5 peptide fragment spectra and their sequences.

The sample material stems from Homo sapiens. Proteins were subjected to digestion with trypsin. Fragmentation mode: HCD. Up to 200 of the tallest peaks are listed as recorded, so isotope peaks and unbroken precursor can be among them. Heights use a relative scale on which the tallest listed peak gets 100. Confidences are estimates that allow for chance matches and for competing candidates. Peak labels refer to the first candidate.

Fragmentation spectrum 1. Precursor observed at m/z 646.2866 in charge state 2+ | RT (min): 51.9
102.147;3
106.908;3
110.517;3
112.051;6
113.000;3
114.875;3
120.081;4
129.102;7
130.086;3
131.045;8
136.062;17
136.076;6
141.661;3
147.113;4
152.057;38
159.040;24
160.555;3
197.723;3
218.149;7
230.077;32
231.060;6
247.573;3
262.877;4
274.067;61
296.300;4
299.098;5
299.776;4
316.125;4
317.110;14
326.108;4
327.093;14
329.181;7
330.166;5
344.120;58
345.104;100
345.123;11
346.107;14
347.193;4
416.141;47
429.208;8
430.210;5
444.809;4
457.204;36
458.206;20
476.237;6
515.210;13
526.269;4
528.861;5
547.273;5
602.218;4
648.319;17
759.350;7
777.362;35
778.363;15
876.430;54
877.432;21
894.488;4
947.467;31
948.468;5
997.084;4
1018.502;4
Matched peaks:
m/z 147.113: y1 +K
m/z 218.149: y2 +A
m/z 347.193: y3 +E
m/z 476.237: y4 +E
m/z 547.273: y5 +A
m/z 648.319: y6 +T
m/z 777.362: y7 +E
m/z 876.430: y8 +V
m/z 947.467: y9 +A
m/z 1018.502: y10 +A
m/z 159.040: b1 +[+43.0058]-D
m/z 274.067: b2 +D
m/z 345.104: b3 +A
m/z 416.141: b4 +A
m/z 515.210: b5 +V
m/z 129.102: y1-H2O
m/z 130.086: y1-NH3
m/z 329.181: y3-H2O
m/z 330.166: y3-NH3
m/z 759.350: y7-H2O
m/z 327.093: b3-H2O
m/z 131.045: a1
m/z 317.110: a3
m/z 346.107: b3 M+1
m/z 778.363: y7 M+1
m/z 877.432: y8 M+1
m/z 948.468: y9 M+1
Best match: [+43.0058]-DDAAVETAEEAK
Certainty: 99%

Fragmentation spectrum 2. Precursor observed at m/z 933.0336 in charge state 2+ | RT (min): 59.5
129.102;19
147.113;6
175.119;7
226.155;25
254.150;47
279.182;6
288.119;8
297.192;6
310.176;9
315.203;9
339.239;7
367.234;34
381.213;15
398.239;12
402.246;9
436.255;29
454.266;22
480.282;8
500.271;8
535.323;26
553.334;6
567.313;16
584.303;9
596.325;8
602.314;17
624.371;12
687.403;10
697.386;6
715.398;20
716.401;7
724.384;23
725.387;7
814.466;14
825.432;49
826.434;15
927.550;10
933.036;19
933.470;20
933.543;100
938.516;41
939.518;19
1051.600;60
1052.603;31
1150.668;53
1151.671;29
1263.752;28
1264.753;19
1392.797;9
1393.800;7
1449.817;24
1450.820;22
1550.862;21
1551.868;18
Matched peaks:
m/z 175.119: y1 +R
m/z 402.246: y4 +GIG
m/z 596.325: y6 +GH
m/z 724.384: y8 +GA
m/z 825.432: y9 +T
m/z 938.516: y10 +I
m/z 1051.600: y11 +L
m/z 1150.668: y12 +V
m/z 1263.752: y13 +I
m/z 1392.797: y14 +E
m/z 1449.817: y15 +G
m/z 1550.862: y16 +T
m/z 315.203: b3 +KSV
m/z 602.314: b6 +TGE
m/z 715.398: b7 +I
m/z 814.466: b8 +V
m/z 927.550: b9 +L
m/z 297.192: b3-H2O
m/z 398.239: b4-H2O
m/z 584.303: b6-H2O
m/z 697.386: b7-H2O
m/z 687.403: a7
m/z 933.036: precursor++
m/z 288.119: internal TGE
m/z 716.401: b7 M+1
m/z 725.387: y8 M+1
m/z 826.434: y9 M+1
m/z 939.518: y10 M+1
m/z 1052.603: y11 M+1
m/z 1151.671: y12 M+1
m/z 1264.753: y13 M+1
m/z 1393.800: y14 M+1
m/z 1450.820: y15 M+1
m/z 1551.868: y16 M+1
Best match: KSVTGEIVLITGAGHGIGR
Certainty: 99%

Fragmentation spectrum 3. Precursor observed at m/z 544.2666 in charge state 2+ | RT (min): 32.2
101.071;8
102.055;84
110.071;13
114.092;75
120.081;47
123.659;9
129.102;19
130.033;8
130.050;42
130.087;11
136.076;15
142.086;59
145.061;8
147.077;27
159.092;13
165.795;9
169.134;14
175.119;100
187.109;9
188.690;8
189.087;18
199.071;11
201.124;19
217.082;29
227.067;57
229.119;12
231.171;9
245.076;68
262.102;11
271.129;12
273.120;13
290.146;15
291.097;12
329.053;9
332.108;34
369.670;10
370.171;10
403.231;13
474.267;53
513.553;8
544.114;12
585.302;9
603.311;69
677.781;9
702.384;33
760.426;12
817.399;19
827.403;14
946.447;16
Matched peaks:
m/z 175.119: y1 +R
m/z 290.146: y2 +D
m/z 403.231: y3 +L
m/z 474.267: y4 +A
m/z 603.311: y5 +E
m/z 702.384: y6 +V
m/z 817.399: y7 +D
m/z 946.447: y8 +E
m/z 142.086: b1 +[+42.0106]-V
m/z 271.129: b2 +E
m/z 273.120: y2-NH3
m/z 585.302: y5-H2O
m/z 114.092: a1
m/z 201.124: internal VE-CO
m/z 217.082: internal ED-CO
m/z 227.067: internal ED-H2O
m/z 229.119: internal VE
m/z 245.076: internal ED
m/z 102.055: immonium E
Best match: [+42.0106]-VEDVEALDR
Certainty: 99%

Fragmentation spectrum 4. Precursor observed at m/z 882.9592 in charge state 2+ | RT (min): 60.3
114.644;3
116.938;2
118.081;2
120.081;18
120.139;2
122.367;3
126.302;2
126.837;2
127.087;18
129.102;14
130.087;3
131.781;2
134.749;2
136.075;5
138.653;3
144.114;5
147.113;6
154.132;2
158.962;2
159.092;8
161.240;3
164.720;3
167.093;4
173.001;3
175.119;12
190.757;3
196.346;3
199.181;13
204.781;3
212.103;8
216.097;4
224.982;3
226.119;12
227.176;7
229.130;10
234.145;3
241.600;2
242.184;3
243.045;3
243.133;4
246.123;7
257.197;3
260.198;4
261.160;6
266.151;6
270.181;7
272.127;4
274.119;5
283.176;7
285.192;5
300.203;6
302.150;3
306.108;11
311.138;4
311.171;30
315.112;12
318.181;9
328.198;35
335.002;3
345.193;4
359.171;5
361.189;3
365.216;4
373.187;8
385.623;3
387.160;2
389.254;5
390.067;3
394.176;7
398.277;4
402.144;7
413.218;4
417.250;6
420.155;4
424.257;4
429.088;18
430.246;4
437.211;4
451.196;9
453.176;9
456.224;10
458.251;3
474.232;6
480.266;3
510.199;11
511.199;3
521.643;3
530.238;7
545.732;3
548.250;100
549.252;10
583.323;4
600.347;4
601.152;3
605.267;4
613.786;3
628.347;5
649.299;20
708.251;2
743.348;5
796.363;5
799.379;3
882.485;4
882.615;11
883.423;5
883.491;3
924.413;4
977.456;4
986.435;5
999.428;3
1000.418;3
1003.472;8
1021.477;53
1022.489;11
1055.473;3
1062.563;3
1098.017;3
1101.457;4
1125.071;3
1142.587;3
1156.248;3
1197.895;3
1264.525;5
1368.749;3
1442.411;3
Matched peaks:
m/z 147.113: y1 +K
m/z 234.145: y2 +S
m/z 394.176: y3 +C[+57.0215]
m/z 451.196: y4 +G
m/z 548.250: y5 +P
m/z 649.299: y6 +T
m/z 796.363: y7 +F
m/z 924.413: y9 +GA
m/z 1021.477: y10 +P
m/z 229.130: b2 +[+43.0058]-KG
m/z 328.198: b3 +V
m/z 129.102: y1-H2O
m/z 130.087: y1-NH3
m/z 530.238: y5-H2O
m/z 1003.472: y10-H2O
m/z 212.103: b2-NH3
m/z 311.171: b3-NH3
m/z 424.257: b4-NH3
m/z 628.347: b6-NH3
m/z 144.114: a1
m/z 300.203: a3
m/z 226.119: internal PGA
m/z 261.160: internal LF
m/z 270.181: internal GVL
m/z 315.112: internal PGC[+57.0215]
m/z 318.181: internal LFG
m/z 373.187: internal PGAF
m/z 402.144: internal PGC[+57.0215]S
m/z 417.250: internal GVLF
m/z 474.232: internal PGAFT
m/z 120.081: immonium F
m/z 549.252: y5 M+1
m/z 1022.489: y10 M+1
Best match: [+43.0058]-KGVLFGVPGAFTPGC[+57.0215]SK
Certainty: 95%
Not ruled out: K[+43.0058]GVLFGVPGAFTPGC[+57.0215]SK, probability 5%
The peaks do not settle the modification site.

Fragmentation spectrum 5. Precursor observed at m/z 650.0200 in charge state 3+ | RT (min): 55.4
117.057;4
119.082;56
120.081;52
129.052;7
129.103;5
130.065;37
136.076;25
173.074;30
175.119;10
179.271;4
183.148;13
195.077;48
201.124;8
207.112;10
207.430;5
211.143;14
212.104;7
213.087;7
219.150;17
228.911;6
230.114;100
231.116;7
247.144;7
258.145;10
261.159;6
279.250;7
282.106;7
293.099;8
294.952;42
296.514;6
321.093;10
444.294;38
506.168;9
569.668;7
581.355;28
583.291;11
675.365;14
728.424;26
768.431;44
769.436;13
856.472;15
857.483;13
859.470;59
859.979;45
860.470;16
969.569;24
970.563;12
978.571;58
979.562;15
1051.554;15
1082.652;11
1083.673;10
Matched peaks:
m/z 175.119: y1 +R
m/z 444.294: y4 +GLV
m/z 581.355: y5 +H
m/z 728.424: y6 +F
m/z 856.472: y7 +Q
m/z 969.569: y8 +L
m/z 1082.652: y9 +L
m/z 859.470: y15++
m/z 230.114: b2 +TQ
m/z 212.104: b2-H2O
m/z 213.087: b2-NH3
m/z 258.145: internal SGL
m/z 120.081: immonium F
m/z 136.076: immonium Y
m/z 231.116: b2 M+1
m/z 859.979: y15++ M+1
Best match: TQSGLQSYLLQFHGLVR picked at isotope +1
Certainty: 90%